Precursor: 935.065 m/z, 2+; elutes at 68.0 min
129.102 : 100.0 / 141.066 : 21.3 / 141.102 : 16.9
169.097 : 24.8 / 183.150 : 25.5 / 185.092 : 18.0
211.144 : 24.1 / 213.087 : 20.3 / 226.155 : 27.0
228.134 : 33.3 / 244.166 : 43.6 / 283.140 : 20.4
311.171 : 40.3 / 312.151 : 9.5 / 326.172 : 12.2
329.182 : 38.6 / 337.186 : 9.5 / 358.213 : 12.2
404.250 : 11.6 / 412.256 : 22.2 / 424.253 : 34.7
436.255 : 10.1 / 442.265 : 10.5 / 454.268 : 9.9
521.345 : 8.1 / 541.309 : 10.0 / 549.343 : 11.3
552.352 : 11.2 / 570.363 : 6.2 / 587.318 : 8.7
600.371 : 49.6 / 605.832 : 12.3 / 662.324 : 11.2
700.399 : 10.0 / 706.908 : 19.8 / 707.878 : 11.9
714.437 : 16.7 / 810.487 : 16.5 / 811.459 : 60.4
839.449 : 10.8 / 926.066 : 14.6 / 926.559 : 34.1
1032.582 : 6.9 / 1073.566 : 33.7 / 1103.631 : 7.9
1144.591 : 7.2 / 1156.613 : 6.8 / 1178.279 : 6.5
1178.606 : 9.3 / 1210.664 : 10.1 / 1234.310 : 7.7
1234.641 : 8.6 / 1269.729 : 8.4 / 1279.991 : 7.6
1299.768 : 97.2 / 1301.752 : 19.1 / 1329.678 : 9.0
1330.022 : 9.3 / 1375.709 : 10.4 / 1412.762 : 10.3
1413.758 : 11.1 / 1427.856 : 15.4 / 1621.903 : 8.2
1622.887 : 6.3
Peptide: QVTIKPVATAFLPVSAVK [highly likely]
Modified residues: none
Molecular formula: C88H149N21O23
Theoretical neutral mass: 1868.1135 Da
Matched intensity: 42%
Bond coverage: 6 of 17
Residues whose order the peaks leave open: Q1-V2, P6-L12, P13-V14, S15-K18
Peak assignments: y1-H2O (129.102); b2 (228.134); b3-H2O (311.171); b3-NH3 (312.151); b3 (329.182); int FLP (358.213); y4 (404.250); b4-H2O (424.253); b4 (442.265); int PVSAV (454.268); b5-H2O (552.352); b5 (570.363); int PVATAF (587.318); y6 (600.371); y14++ (714.437); precursor-H2O++ (926.066); y13 (1299.768); y14 (1427.856)

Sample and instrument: Species of origin: Mus musculus. Sample conditions: material: nuclear extract; extract: GFP-trap immunoprecipitate. The proteins had been digested by trypsin. Fragment spectra were generated by HCD and measured on Q Exactive HF-X.